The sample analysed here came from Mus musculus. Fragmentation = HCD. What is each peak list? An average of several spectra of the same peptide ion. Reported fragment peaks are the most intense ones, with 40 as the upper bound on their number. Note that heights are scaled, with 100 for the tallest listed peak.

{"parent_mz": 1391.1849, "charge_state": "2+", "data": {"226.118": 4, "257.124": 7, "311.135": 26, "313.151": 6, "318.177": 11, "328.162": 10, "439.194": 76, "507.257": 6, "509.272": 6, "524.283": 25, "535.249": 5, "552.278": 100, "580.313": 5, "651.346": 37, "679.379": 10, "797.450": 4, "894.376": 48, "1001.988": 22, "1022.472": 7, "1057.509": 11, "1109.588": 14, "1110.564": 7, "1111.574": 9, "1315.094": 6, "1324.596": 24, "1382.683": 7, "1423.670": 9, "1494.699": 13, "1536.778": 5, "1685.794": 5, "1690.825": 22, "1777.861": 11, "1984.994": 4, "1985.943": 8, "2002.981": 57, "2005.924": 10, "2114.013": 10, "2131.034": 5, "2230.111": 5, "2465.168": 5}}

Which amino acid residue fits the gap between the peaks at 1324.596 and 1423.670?
A difference of 99.074 is observed; it matches valine (V), residue mass 99.068.

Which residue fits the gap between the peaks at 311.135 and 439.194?
Gap: 128.059 | Match: glutamine (Q) | Residue mass: 128.059

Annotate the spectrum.
318.177 y3, 894.376 y8, 1022.472 y9, 1324.596 y12, 1423.670 y13, 1494.699 y14, 1690.825 y16, 1777.861 y17, 2002.981 y19, 1001.988 y19(2+), 2131.034 y20, 2230.111 y21, 311.135 b3, 439.194 b4, 552.278 b5, 651.346 b6, 1985.943 y19-NH3, 2114.013 y20-NH3, 1057.509 y20-NH3(2+), 535.249 b5-NH3, 524.283 a5, 1382.683 prec-NH3(2+), 226.118 QP internal, 257.124 QQ internal, 313.151 PQS internal, 328.162 AQQ internal, 509.272 PQSPV internal, 580.313 PQSPVA internal

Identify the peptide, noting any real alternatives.
Q[-17.0265]AQQIVQPQSPVAVSQSKPGC[+57.0215]FDNGK, probability 0.99

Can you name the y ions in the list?
y3, y8, y9, y12, y13, y14, y16, y17, y19, y20 and y21.

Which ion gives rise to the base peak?
The signal at m/z 552.278 corresponds to b5, namely the first 5 residues (QAQQI), charge 1+.